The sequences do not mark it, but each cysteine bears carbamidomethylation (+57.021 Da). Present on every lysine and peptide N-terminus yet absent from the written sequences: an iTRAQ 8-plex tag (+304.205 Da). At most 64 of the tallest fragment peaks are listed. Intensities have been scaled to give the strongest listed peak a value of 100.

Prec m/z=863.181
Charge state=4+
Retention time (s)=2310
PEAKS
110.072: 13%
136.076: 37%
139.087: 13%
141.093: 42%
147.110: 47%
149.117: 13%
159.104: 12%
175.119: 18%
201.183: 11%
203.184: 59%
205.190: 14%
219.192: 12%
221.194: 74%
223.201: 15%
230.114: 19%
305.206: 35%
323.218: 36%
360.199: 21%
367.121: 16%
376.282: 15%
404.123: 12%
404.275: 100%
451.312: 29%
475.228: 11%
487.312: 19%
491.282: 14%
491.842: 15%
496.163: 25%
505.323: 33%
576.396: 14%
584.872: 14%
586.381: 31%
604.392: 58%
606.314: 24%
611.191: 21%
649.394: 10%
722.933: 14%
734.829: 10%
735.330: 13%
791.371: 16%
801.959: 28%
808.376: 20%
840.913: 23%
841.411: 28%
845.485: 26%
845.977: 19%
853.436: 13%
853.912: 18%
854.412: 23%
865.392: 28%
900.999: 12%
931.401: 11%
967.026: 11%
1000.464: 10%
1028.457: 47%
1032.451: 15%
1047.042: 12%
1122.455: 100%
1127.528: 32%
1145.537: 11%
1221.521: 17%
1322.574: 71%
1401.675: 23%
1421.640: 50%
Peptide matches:
1. WDSN(deam)GYVTQCDQSGTFEADVKK selected as M+1 (confidence 0.85)
Modifications: deamidation on N4
Molecular formula: C129[13C]21H230N37[15N]3O50S
Theoretical neutral mass: 3447.7021 Da
Bond coverage: 15 of 21
Protein match: GH5 family protein GH5E (C7M84_015683, A0A423SQ44)
Protein positions: 147-168
Neutral mass: 3448.695 Da (M+1 peak)
Ion assignments: Y immonium 136.08; int QCD 404.12; y(1) 451.31; b(1) 491.28; y(3)++ 491.84; y(5)++ 584.87; b(2) 606.31; y(6)++ 649.39; y(7)++ 722.93; y(9)++ 801.96; b(4) 808.38; y(10)++ 845.49; b(5) 865.39; y(11)-NH3++ 901.00; y(12)++ 967.03; a(6) 1000.46; b(6) 1028.46; y(13)++ 1047.04; b(7) 1127.53

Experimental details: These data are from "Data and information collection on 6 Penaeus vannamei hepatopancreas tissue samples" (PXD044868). Biological source: Penaeus vannamei. The sample: material: hepatopancreas; treatment: white spot syndrome virus infection; time: 12 h post infection. Cleaved with trypsin. These spectra were measured on Q Exactive HF.